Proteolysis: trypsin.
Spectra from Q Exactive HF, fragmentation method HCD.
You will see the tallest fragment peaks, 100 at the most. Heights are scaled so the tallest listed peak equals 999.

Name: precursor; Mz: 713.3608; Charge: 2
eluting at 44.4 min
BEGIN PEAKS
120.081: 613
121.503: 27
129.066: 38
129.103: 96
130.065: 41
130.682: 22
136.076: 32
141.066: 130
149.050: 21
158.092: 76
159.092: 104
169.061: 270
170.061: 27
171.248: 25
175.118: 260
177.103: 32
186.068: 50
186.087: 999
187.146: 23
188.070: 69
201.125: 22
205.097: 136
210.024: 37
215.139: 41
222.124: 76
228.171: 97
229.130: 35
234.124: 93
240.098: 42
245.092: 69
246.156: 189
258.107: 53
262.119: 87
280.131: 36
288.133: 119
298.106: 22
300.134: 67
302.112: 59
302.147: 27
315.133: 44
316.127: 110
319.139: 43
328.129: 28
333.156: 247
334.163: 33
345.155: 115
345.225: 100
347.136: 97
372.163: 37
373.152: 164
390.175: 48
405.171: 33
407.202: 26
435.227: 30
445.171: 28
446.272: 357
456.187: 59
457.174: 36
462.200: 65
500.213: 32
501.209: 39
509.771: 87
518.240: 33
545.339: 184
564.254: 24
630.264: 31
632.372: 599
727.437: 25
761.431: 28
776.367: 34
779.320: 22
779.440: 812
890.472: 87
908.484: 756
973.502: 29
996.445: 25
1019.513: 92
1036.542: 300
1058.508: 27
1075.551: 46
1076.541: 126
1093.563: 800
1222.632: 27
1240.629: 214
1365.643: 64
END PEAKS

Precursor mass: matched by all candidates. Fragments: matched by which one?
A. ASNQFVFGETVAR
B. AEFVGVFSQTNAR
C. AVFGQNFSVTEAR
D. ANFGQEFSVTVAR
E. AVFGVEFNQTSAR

Which one? D, ANFGQEFSVTVAR. Matched b and y ions stand at 4 for A, 2 for B, 2 for C, 15 for D and 2 for E.

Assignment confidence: 99%
Identified fragments: b2 = 186.087, y7 = 779.440, y10 = 1093.563, y8 = 908.484, imm. F = 120.081, y6 = 632.372, y4 = 446.272, y9 = 1036.542, b2-17 = 169.061, y1 = 175.118, b3 = 333.156, y11 = 1240.629, y2 = 246.156, y5 = 545.339, b4-17 = 373.152, internal FG = 205.097, y10-17 = 1076.541, b3-17 = 316.127, y3 = 345.225, internal NF-28 = 234.124, y9-17 = 1019.513, y8-18 = 890.472, internal NF = 262.119, y9-18^2 = 509.771, a2 = 158.092, internal FGQE = 462.200, internal QE = 258.107, b4 = 390.175, y10-18 = 1075.551, internal NFG = 319.139, internal QE-18 = 240.098, b5-17 = 501.209, b4-18 = 372.163, y2-17 = 229.130, b5 = 518.240, internal FG-28 = 177.103, internal FSVT = 435.227, y7-18 = 761.431, internal VT = 201.125